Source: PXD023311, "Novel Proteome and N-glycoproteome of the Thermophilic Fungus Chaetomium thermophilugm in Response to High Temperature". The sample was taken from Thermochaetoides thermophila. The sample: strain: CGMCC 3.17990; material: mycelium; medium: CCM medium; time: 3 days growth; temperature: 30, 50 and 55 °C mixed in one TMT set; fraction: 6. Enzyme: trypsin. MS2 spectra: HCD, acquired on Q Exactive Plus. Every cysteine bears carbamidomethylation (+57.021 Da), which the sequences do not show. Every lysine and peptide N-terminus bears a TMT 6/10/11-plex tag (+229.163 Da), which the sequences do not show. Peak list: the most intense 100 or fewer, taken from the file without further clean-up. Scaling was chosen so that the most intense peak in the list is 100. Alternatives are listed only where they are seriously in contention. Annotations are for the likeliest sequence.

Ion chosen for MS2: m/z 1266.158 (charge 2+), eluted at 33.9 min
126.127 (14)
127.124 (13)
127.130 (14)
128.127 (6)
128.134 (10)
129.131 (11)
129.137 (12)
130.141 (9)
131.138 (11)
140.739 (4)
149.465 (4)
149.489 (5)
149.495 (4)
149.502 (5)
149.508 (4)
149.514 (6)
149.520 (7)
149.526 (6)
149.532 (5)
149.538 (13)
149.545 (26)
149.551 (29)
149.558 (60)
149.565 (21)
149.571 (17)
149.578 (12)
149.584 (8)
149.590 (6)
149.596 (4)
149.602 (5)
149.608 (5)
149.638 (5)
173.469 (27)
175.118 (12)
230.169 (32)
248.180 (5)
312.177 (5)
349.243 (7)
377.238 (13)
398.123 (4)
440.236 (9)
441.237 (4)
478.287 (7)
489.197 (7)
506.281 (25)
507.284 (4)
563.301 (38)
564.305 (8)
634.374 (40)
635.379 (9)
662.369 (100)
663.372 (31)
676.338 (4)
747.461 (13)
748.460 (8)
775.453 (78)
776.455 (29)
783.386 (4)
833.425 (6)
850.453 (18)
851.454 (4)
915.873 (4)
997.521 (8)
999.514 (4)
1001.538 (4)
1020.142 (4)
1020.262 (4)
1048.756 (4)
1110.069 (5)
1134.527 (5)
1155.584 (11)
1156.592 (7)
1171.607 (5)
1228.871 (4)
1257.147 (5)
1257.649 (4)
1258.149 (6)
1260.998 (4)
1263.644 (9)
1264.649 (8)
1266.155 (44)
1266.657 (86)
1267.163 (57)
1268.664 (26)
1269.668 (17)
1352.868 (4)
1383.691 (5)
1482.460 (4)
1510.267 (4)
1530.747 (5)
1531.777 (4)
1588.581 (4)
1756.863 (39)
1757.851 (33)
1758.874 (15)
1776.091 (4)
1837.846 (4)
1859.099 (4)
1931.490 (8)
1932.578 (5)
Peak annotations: 175.12 is y1 +R, 312.18 is y2 +H, 440.24 is y3 +Q, 850.45 is y7, 997.52 is y8 +F, 1155.58 is y10 +SA, 1268.66 is y11 +I, 1383.69 is y12 +D, 1756.86 is y15 +PEF, 377.24 is b1 +F, 506.28 is b2 +E, 563.30 is b3 +G, 662.37 is b4 +V, 775.45 is b5 +I, 1001.54 is b7 +PE, 1263.64 is b9 +FD, 833.43 is y7-NH3, 349.24 is a1, 478.29 is a2, 634.37 is a4, 747.46 is a5, 1257.15 is parent-H2O++, 1266.16 is parent++, 489.20 is int(PEFD), 676.34 is int(PALEQH), 230.17 is whole tag, 126.13 is tag reporter, 127.12 is tag reporter, 127.13 is tag reporter, 128.13 is tag reporter, 128.13 is tag reporter, 129.13 is tag reporter, 129.14 is tag reporter, 130.14 is tag reporter, 131.14 is tag reporter, 441.24 is y3 isotope, 507.28 is b2 isotope, 564.31 is b3 isotope, 635.38 is a4 isotope, 663.37 is b4 isotope, 748.46 is a5 isotope, 776.46 is b5 isotope, 851.45 is y7 isotope, 1156.59 is y10 isotope, 1257.65 is parent-H2O++ isotope, 1258.15 is parent-H2O++ 2nd isotope, 1264.65 is b9 isotope, 1266.66 is parent++ isotope, 1267.16 is parent++ 2nd isotope, 1269.67 is y11 isotope
Possible sequences:
- FEGVIPEFDISAFPALEQHR: 99%
Molecular formula: C115[13C]4H176N27[15N]O33
Theoretical neutral mass: 2530.3059 Da
Explained intensity: 68%
Source protein: methionine--tRNA ligase (CTHT_0026690, G0S6M0)
Location: 441-460
Organism: Chaetomium thermophilum
Stretches of unproven order: P6-E7, S11-A12, P14-E17